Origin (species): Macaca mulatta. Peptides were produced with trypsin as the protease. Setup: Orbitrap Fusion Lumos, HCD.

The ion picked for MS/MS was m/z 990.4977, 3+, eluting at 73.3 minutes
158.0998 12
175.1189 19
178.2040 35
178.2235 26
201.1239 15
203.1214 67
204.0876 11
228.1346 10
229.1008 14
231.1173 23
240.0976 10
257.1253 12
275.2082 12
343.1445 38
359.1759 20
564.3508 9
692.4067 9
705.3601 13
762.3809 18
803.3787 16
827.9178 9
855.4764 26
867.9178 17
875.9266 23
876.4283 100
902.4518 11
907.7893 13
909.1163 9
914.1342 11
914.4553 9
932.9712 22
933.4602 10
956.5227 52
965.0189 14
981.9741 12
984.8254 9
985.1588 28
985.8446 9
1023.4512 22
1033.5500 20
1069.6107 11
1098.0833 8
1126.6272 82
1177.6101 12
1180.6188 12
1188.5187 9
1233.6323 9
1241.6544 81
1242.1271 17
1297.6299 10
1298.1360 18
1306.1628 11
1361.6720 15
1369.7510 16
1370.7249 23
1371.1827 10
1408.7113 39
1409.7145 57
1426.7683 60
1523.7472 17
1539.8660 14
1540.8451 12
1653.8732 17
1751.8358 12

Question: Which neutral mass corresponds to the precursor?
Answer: Neutral mass: 2968.471 Da; formula: (m/z − 1.00728) × 3.

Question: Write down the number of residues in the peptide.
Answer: It has 24 residues.

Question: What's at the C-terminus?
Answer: That is arginine (R).

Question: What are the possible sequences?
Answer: MVQQEC(cam)KHFQNLGKDGLTYQYLIR - very strong

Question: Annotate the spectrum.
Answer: 175.1189 y1, 203.1214 a2, 228.1346 int VQ, 231.1173 b2, 257.1253 int QQ, 359.1759 b3, 564.3508 y4, 692.4067 y5, 855.4764 y6, 956.5227 y7, 965.0189 y16++, 984.8254 precursor-NH3+++, 985.1588 precursor-NH3+++ iso1, 1023.4512 b8-H2O, 1033.5500 y17++, 1069.6107 y8, 1126.6272 y9, 1177.6101 y19++, 1188.5187 b9, 1233.6323 y20-NH3++, 1241.6544 y10, 1242.1271 y20++, 1297.6299 y21-NH3++, 1298.1360 y21-NH3++ iso1, 1306.1628 y21++, 1361.6720 y22-NH3++, 1369.7510 y11, 1426.7683 y12, 1539.8660 y13

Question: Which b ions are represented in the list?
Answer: b2, b3 and b9.